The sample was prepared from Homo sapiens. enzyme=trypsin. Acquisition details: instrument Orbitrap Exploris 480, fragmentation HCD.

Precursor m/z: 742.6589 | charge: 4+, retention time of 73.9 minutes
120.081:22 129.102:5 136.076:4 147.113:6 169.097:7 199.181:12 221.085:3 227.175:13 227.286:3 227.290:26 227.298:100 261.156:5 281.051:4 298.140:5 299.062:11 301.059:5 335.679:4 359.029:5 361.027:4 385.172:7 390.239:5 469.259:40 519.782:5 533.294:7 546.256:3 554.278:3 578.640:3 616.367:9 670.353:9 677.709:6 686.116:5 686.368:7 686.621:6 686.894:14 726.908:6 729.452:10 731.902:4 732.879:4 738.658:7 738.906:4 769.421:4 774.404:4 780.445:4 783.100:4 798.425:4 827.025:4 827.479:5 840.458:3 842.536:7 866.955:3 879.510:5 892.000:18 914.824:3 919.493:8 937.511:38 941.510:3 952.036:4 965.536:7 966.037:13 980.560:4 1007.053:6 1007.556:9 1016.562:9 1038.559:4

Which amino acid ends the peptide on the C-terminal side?
Lysine, i.e. K.

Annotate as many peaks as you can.
imm(F) at 120.081 | y1-H2O at 129.102 | y1 at 147.113 | internal PA at 169.097 | a2 at 199.181 | b2 at 227.175 | internal PAE at 298.140 | y6++ at 335.679 | y9++ at 469.259 | y10++ at 519.782 | y5 at 533.294 | internal PAEFT at 546.256 | b5 at 554.278 | y6 at 670.353 | b19+++ at 677.709 | y26++++ at 686.116 | y26++++ isotope at 686.368 | y26++++ 2nd isotope at 686.621 | b13++ at 686.894 | y14-H2O++ at 732.879 | y7 at 769.421 | b7 at 780.445 | y15++ at 798.425 | b16++ at 827.479 | y8 at 840.458 | y16++ at 866.955 | b8 at 879.510 | b17++ at 892.000 | y9-H2O at 919.493 | y9 at 937.511 | b18++ at 965.536 | b18++ isotope at 966.037 | b9 at 980.560 | b19-H2O++ at 1007.053 | b19-H2O++ isotope at 1007.556 | y10 at 1038.559

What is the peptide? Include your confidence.
LLSHCLLVTLAAHLPAEFTPAVHASLDK
Est. probability: 0.99
Also possible: none found